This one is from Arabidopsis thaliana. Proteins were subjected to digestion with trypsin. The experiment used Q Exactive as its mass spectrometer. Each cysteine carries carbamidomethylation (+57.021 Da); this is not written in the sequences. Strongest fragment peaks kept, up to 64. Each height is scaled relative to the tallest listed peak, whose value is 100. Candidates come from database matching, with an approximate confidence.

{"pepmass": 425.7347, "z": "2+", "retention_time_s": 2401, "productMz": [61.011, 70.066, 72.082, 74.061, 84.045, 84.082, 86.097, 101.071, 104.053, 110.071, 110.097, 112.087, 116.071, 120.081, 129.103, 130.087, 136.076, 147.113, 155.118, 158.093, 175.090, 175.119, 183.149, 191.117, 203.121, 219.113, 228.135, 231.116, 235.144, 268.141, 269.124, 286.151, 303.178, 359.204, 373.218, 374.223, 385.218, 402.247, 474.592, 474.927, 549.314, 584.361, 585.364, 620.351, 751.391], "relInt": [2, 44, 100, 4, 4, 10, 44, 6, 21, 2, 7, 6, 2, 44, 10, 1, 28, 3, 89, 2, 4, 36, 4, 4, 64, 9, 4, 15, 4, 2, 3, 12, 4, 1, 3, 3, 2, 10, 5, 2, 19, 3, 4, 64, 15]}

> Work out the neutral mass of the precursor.
849.455 Da = 2 × (m/z − 1.00728).

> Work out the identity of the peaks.
y1 175.119, y2 303.178, y3 402.247, y4 549.314, y5 620.351, y6 751.391, b2 231.116, y1-NH3 158.093, y2-NH3 286.151, y3-NH3 385.218, a2 203.121, int. AF-CO 191.117, int. AF 219.113, int. VQ 228.135, imm(V) 72.082, imm(Q-NH3) 84.045, imm(Q) 101.071, imm(M) 104.053, imm(R-NH3) 112.087, imm(F) 120.081

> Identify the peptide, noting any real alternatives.
VMAFVQR, probability 99%

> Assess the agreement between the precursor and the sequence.
Referenced to the computed m/z of 425.7338, the error is +2.1 ppm.

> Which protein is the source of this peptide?
NADH-ubiquinone oxidoreductase chain 1 (ND1, P92558), residues 30 to 36 (shared; other genes: 3).

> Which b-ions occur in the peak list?
b2.

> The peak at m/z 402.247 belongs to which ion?
Ion: y3. m/z: 402.247. Corresponds to the last 3 residues (VQR), charge 1+.